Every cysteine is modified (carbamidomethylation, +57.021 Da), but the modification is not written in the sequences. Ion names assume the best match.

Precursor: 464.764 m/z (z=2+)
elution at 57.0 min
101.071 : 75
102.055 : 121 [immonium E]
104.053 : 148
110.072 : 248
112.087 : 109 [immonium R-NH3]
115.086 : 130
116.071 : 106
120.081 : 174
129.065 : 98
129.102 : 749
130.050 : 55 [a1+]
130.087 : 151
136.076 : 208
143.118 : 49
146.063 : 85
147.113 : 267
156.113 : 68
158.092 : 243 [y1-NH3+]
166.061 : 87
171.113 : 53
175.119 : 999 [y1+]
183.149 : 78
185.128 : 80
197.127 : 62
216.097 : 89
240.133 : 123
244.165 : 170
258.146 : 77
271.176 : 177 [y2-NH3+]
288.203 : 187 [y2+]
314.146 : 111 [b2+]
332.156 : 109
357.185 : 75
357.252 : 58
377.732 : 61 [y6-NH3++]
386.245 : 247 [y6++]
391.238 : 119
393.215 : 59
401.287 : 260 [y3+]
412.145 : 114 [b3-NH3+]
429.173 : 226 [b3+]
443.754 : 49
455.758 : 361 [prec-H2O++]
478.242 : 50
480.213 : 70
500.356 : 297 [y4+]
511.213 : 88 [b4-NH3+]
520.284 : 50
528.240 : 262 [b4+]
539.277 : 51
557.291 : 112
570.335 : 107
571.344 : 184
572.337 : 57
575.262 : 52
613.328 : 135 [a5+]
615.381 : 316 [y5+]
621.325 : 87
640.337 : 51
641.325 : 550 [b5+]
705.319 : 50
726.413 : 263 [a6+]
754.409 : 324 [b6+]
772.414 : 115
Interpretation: [Formyl]-ERDVILR
Confidence in the match: 85%
Other contenders: none found
Mods: formylation on the N-terminus; Bonds covered: 6 of 6; Protein match: Cytochrome b-c1 complex subunit 1, mitochondrial (Uqcrc1, Q9CZ13); Residues: 164-170; Taxon: Mus musculus; Measured neutral mass: 927.513 Da; Residues whose order the peaks leave open: none

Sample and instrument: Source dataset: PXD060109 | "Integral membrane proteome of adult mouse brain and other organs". This one is from Mus musculus. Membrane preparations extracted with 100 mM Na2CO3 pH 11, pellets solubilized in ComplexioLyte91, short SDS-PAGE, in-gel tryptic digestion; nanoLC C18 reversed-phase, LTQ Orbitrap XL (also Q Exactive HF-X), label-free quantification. Experimental condition: genotype: wild type; material: heart; extract: integral membrane fraction (carbonate-extracted); time: adult. Proteins were digested with trypsin.